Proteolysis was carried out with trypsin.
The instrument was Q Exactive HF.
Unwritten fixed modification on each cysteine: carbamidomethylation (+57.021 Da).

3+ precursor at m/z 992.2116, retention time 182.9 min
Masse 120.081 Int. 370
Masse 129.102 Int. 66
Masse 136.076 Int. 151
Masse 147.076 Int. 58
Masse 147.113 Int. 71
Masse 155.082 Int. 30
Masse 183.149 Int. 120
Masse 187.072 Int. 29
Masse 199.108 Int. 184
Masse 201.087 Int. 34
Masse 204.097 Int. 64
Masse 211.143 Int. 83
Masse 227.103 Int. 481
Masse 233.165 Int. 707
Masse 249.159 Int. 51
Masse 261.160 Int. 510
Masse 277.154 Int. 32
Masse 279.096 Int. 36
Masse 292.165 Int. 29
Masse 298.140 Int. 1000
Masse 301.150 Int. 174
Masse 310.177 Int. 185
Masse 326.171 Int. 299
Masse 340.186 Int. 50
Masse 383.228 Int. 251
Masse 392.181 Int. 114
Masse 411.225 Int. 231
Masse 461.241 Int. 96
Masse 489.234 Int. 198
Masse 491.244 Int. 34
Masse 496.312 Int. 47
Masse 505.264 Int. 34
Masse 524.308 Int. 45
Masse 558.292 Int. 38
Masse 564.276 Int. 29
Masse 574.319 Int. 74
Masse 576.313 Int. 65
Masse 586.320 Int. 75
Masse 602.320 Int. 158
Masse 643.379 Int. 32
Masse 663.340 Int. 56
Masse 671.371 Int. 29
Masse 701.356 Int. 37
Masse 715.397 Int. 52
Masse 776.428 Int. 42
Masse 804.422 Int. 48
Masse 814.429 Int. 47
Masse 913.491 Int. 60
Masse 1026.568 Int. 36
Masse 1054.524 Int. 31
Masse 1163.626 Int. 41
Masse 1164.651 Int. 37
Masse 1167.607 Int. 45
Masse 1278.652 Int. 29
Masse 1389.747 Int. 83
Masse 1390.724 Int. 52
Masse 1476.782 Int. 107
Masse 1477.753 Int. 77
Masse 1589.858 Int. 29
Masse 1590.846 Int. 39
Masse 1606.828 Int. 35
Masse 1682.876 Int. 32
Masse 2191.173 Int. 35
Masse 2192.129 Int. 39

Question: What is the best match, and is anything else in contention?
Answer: LFLPEAIPIDYLISPEHLVIDYIYK, 99%

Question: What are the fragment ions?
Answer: 120.081 -> imm. F, 129.102 -> y1-H2O, 136.076 -> imm. Y, 147.076 -> y2-NH3^2+, 147.113 -> y1, 233.165 -> a2, 261.160 -> b2, 292.165 -> y2-H2O, 298.140 -> internal PEA, 310.177 -> y2, 326.171 -> internal PID, 340.186 -> internal LPE, 392.181 -> internal IDY, 411.225 -> internal LPEA, 489.234 -> internal PIDY, 505.264 -> internal IDYL, 576.313 -> internal PEHLV, 586.320 -> y4, 602.320 -> internal PIDYL, 643.379 -> a6, 671.371 -> b6, 701.356 -> y5, 715.397 -> internal PIDYLI, 814.429 -> y6, 913.491 -> y7, 1026.568 -> y8, 1163.626 -> y9, 1389.747 -> y11, 1476.782 -> y12, 1589.858 -> y13, 2191.173 -> y18